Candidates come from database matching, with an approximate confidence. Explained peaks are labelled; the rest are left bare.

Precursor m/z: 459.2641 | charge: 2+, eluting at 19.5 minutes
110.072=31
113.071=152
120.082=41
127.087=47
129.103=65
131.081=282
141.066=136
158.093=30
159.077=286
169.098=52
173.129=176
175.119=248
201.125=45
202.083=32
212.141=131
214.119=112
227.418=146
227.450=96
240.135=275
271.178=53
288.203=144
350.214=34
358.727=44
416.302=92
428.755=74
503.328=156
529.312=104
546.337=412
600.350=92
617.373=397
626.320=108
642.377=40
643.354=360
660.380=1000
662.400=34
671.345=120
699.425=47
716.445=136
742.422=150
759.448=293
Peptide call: unassigned
Precursor neutral mass: 916.514 Da

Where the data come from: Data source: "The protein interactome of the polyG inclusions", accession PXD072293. The specimen is from Homo sapiens. Sample details: strain: HEK293T; material: cells; genotype: nuclear polyG-EGFP overexpression; treatment: transfection with polyG-EGFP plasmid; time: 48 hours post transfection; extract: purified sarcosyl-insoluble inclusion fraction. Digestion enzyme: trypsin. Fragmentation was carried out by HCD, with timsTOF Pro as the instrument.